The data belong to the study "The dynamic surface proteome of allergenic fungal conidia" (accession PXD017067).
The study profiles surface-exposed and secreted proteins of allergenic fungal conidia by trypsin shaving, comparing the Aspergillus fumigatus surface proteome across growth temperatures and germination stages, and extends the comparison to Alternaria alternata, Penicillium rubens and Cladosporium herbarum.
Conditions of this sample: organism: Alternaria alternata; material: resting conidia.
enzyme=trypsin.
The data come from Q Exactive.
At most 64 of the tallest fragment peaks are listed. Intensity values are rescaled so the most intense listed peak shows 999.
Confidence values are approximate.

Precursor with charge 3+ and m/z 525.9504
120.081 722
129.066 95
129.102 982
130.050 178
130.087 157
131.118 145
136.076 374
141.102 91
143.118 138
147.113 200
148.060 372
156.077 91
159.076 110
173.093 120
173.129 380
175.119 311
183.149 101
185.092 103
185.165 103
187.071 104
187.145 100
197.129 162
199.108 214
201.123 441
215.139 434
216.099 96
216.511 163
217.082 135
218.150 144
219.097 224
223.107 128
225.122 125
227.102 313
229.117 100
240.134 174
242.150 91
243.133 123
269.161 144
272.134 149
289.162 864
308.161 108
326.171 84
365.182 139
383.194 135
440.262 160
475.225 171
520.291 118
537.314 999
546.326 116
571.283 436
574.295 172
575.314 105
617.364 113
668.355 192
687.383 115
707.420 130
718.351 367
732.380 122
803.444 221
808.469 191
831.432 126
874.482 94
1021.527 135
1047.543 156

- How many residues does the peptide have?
  15 residues in total.

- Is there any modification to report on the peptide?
  None to report.

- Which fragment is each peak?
  F immonium (120.081); y1-H2O (129.102); y1-NH3 (130.087); y1 (147.113); a2 (173.129); b2 (201.123); y2 (218.150); y5 (546.326); y11 2+ (575.314); y6 (617.364); y10 (1021.527)

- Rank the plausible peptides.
  ISPEKGAEFASQLAK
Confidence: very high
Next best: none